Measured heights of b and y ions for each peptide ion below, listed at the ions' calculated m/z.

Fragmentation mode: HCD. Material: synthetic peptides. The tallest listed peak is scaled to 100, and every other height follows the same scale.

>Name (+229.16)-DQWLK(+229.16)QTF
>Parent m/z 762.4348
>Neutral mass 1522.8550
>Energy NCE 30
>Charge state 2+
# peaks
166.086; 5 "y1+"
267.134; 3 "y2+"
345.197; 80 "b1+"
395.193; 2 "y3+"
473.256; 40 "b2+"
565.342; 74 "b5++"
629.371; 100 "b6++"
659.335; 28 "b3+"
679.895; 87 "b7++"
752.450; 40 "y4+"
772.419; 31 "b4+"
865.534; 20 "y5+"
1051.614; 14 "y6+"
1129.677; 4 "b5+"
1179.672; 19 "y7+"

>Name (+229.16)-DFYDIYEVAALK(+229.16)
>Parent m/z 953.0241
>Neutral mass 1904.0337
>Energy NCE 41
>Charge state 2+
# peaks
345.197; 45 "b1+"
376.276; 30 "y1+"
489.360; 16 "y2+"
492.266; 21 "b2+"
560.397; 15 "y3+"
631.434; 15 "y4+"
655.329; 12 "b3+"
730.502; 8 "y5+"
770.356; 100 "b4+"
859.545; 5 "y6+"
883.440; 26 "b5+"
1022.608; 5 "y7+"
1046.503; 14 "b6+"
1135.692; 2 "y8+"
1175.546; 20 "b7+"
1274.614; 6 "b8+"
1345.651; 4 "b9+"
1416.688; 1 "b10+"

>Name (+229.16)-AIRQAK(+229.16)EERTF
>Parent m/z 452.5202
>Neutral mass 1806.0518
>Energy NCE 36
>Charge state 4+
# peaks
166.086; 44 "y1+"
267.134; 18 "y2+"
285.700; 51 "b3++"
301.207; 82 "b1+"
349.729; 18 "b4++"
376.254; 21 "b6+++"
385.248; 10 "b5++"
413.229; 4 "y8+++"
414.291; 70 "b2+"
419.268; 100 "b7+++"
423.235; 25 "y3+"
462.282; 68 "b8+++"
502.958; 60 "y10+++"
519.793; 53 "y6++"
555.311; 64 "y7++"
570.393; 13 "b3+"
619.341; 55 "y8++"
681.320; 26 "y5+"
692.919; 10 "b8++"

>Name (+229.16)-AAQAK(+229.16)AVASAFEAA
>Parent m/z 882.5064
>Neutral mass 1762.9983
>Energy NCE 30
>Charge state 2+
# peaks
161.092; 1 "y2+"
301.207; 6 "b1+"
372.244; 4 "b2+"
437.203; 2 "y4+"
549.855; 23 "b7++"
571.340; 3 "b4+"
585.374; 23 "b8++"
628.890; 27 "b9++"
664.409; 43 "b10++"
737.943; 45 "b11++"
802.464; 100 "b12++"
837.983; 64 "b13++"
928.598; 3 "b5+"
999.635; 3 "b6+"
1098.703; 5 "b7+"
1169.741; 3 "b8+"
1193.673; 2 "y10+"
1256.773; 2 "b9+"
1264.710; 2 "y11+"
1327.810; 2 "b10+"
1463.806; 2 "y13+"

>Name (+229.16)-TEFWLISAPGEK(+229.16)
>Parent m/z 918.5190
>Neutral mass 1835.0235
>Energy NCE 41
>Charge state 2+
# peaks
331.218; 26 "b1+"
376.276; 38 "y1+"
460.260; 83 "b2+"
562.340; 10 "y3+"
607.329; 76 "b3+"
659.393; 100 "y4+"
730.430; 18 "y5+"
793.408; 64 "b4+"
817.462; 21 "y6+"
906.492; 42 "b5+"
930.546; 10 "y7+"
1019.576; 13 "b6+"
1043.630; 4 "y8+"
1106.608; 7 "b7+"
1177.646; 1 "b8+"

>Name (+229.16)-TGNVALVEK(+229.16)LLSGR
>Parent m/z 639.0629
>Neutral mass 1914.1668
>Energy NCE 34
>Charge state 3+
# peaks
175.119; 51 "y1+"
232.140; 17 "y2+"
319.172; 32 "y3+"
331.218; 30 "b1+"
388.239; 6 "b2+"
432.257; 22 "y4+"
451.803; 100 "y6++"
502.282; 33 "b3+"
516.324; 24 "y7++"
545.341; 21 "y5+"
565.858; 27 "y8++"
601.351; 42 "b4+"
622.400; 24 "y9++"
657.919; 41 "y10++"
672.388; 70 "b5+"
685.924; 80 "b9++"
707.453; 10 "y11++"
742.466; 61 "b10++"
764.475; 12 "y12++"
785.472; 37 "b6+"
792.985; 53 "y13++"
799.008; 56 "b11++"
842.524; 23 "b12++"
871.035; 49 "b13++"
884.540; 10 "b7+"
902.598; 8 "y6+"
1013.583; 12 "b8+"
1130.709; 8 "y8+"

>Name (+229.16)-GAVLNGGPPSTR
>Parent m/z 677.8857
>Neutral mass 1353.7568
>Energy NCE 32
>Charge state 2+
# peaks
175.119; 36 "y1+"
276.167; 7 "y2+"
287.192; 14 "b1+"
358.229; 37 "b2+"
363.199; 3 "y3+"
457.297; 53 "b3+"
460.251; 4 "y4+"
557.304; 16 "y5+"
570.381; 34 "b4+"
614.326; 10 "y6+"
671.347; 25 "y7+"
684.424; 25 "b5+"
741.446; 18 "b6+"
785.390; 36 "y8+"
798.467; 100 "b7+"
895.520; 6 "b8+"
898.474; 42 "y9+"
997.543; 25 "y10+"
1068.580; 14 "y11+"
1180.652; 15 "b11+"